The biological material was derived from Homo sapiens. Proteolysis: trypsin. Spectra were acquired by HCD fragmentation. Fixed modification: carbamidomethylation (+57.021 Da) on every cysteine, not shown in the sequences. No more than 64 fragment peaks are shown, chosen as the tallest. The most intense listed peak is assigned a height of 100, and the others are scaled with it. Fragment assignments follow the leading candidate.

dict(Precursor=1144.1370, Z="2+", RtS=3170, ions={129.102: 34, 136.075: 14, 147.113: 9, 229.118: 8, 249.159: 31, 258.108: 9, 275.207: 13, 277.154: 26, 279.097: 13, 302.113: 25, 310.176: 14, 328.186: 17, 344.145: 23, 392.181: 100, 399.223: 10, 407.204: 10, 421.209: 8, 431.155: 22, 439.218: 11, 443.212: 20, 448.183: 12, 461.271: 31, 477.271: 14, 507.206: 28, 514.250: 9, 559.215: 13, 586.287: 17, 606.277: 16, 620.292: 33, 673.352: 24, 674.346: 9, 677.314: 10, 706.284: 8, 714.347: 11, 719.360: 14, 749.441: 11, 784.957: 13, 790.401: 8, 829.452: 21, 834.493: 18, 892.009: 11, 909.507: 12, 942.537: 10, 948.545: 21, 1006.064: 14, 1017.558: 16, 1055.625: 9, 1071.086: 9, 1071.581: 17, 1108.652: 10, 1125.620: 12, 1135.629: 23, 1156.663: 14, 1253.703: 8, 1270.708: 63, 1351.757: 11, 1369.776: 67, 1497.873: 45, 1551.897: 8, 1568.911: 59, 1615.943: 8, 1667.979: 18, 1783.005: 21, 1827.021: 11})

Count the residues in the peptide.
Residue count: 20.

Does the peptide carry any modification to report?
None.

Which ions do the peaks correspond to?
392.181,b3
1369.776,y12
1270.708,y11
1568.911,y14
1497.873,y13
129.102,y1-H2O
620.292,b5
249.159,a2
461.271,y4
507.206,int. YDID
277.154,b2
673.352,y6
344.145,int. DID
1135.629,precursor-NH3++
1783.005,y16
948.545,y17++
829.452,y7
443.212,int. DIDV
834.493,y15++
1667.979,y15
328.186,int. IDV
1071.581,b19++ 13C
1017.558,b9
1156.663,y10
136.075,imm. Y
1006.064,y18++
719.360,b6
784.957,y14++
279.097,int. YD
275.207,y2
1351.757,y12-H2O
749.441,y13++
892.009,y16++
942.537,y8
399.223,int. IDVA
1071.086,b19++
1055.625,y9
147.113,y1
790.401,b7
1551.897,y14-NH3
229.118,int. DI

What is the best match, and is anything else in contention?
LYDIDVAKVNTLIRPDGEKK [99%]

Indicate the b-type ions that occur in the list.
b2, b3, b5, b6, b7, b9 and b19.

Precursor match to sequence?
The error is +0.5 ppm, given a calculated m/z of 1144.1364.